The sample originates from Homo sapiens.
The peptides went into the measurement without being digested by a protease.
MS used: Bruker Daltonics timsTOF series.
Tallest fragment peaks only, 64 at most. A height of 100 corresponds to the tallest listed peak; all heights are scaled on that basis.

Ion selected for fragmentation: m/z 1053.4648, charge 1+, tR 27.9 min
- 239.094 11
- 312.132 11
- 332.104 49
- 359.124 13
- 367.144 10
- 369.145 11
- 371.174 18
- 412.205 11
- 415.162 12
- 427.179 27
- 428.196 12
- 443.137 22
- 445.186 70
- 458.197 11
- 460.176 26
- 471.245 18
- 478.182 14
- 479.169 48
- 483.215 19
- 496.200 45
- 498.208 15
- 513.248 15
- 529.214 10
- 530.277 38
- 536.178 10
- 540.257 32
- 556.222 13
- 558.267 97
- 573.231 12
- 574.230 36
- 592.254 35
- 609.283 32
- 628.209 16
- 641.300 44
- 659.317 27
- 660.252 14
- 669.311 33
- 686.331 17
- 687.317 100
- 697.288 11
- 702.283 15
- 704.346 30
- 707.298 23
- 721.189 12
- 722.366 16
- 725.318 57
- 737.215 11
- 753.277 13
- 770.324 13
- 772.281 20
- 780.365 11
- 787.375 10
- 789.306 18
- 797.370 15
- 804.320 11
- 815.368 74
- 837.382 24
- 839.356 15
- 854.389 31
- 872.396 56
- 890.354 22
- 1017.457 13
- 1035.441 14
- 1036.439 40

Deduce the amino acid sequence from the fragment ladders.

The precursor's neutral mass is 1052.458 Da, given m/z 1053.4648 and charge 1+.

From the C-terminus, the y series, with water plus one proton (19.018) as its origin:
y2 239.094: +220.076 = maybe G + Y; order not shown
y4 496.200: +257.106 = maybe A + W, or E + Q; order not shown
y5 609.283: +113.083 = L/I
y6 722.366: +113.083 = L/I
y7 837.382: +115.016 = D
MH+ exceeds the last y ion by 216.08, corresponding to maybe C + L/I, or D + T, or E + S; order not shown

b-ion series, N-terminus onward, starting at 1.007 (a proton):
b ion 332.104: +331.097 = a gap that this step does not resolve
b ion 445.186: +113.082 = L/I
b ion 558.267: +113.081 = L/I
b ion 687.317: +129.050 = E
b ion 815.368: +128.051 = Q
b ion 872.396: +57.028 = G
Whole peptide (MH+, less water) minus the last b ion: 163.06 = Y

That gives [gap 216.08]DLLEQGY; these steps do not settle the rest. Read L as L or I.

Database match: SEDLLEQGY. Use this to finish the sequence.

216.08 = SE (calculated 216.075)
The peptide's calculated mass is 1052.466 Da.

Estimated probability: 0.99
Peaks accounted for: y2 = 239.094, b3 = 332.104, b4-H2O = 427.179, b4 = 445.186, internal EDLL = 471.245, y4-H2O = 478.182, y4-NH3 = 479.169, y4 = 496.200, a5 = 530.277, b5-H2O = 540.257, b5 = 558.267, y5-NH3 = 592.254, y5 = 609.283, a6 = 659.317, b6-H2O = 669.311, b6 = 687.317, y6-H2O = 704.346, y6 = 722.366, a7 = 787.375, b7-H2O = 797.370, b7 = 815.368, y7 = 837.382, b8-H2O = 854.389, b8 = 872.396, prec-H2O = 1035.441, prec-NH3 = 1036.439